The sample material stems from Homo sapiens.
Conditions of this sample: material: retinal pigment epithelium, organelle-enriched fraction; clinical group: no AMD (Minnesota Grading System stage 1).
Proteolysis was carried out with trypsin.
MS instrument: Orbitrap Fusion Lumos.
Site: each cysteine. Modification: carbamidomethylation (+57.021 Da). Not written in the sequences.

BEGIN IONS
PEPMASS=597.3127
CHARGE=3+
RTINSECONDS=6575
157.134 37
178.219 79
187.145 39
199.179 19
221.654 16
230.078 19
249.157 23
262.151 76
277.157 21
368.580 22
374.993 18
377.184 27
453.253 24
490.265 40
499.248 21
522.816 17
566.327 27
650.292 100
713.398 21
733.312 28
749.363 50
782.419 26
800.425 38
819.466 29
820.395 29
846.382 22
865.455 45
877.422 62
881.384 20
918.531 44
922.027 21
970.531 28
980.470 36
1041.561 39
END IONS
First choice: TTHLLFSLGAVCLDSR
Confidence: high, 99%
Modifications: only the fixed ones
Molecular formula: C78H128N22O24S
Theoretical neutral mass: 1788.9193 Da
Mass error: -1.7 ppm
Share of listed intensity explained: 50%
Protein match: Zinc finger ZZ-type and EF-hand domain-containing protein 1 (ZZEF1, O43149)
Location: 2181-2196
Protein's organism: Homo sapiens
Measured neutral mass: 1788.916 Da
Annotated peaks: 262.151 = y2+ | 377.184 = y3+ | 453.253 = b4+ | 490.265 = y4+ | 566.327 = b5+ | 650.292 = y5+ | 713.398 = b6+ | 749.363 = y6+ | 782.419 = b7-H2O+ | 800.425 = b7+ | 820.395 = y7+ | 877.422 = y8+ | 970.531 = b9+ | 1041.561 = b10+